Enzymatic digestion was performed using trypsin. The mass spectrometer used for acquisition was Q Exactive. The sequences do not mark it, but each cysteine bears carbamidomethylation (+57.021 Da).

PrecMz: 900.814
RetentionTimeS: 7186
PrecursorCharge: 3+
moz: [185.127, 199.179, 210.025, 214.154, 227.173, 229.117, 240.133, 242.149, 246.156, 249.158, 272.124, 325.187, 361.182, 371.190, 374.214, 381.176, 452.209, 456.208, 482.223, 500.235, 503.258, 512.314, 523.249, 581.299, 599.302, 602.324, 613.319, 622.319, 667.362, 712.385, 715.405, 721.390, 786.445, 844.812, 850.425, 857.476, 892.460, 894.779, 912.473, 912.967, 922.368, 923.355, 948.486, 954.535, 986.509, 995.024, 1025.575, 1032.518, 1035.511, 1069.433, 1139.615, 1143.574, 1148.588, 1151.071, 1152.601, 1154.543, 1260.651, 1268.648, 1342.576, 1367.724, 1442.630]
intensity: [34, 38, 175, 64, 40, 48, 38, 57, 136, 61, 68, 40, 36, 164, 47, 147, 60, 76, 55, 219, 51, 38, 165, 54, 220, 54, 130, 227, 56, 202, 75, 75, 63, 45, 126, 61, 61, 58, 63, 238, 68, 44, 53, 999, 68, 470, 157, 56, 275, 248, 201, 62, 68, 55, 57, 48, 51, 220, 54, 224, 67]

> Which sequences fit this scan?
EAAVEVLPPADAAVVENAPAALVEAQR (confidence 0.99)

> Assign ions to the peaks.
374.21 = y3 | 503.26 = y4 | 602.32 = y5 | 715.41 = y6 | 786.45 = y7 | 857.48 = y8 | 954.54 = y9 | 1025.58 = y10 | 1139.62 = y11 | 1268.65 = y12 | 1367.72 = y13 | 995.02 = y20++ | 272.12 = b3 | 371.19 = b4 | 500.24 = b5 | 599.30 = b6 | 712.39 = b7 | 986.51 = y20-NH3++ | 482.22 = b5-H2O | 185.13 = internal-AL | 229.12 = internal-VE | 240.13 = internal-APA | 242.15 = internal-AAV | 381.18 = internal-PPAD | 452.21 = internal-PPADA | 523.25 = internal-PPADAA

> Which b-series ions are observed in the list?
b3, b4, b5, b6 and b7.

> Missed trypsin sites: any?
Count: 0.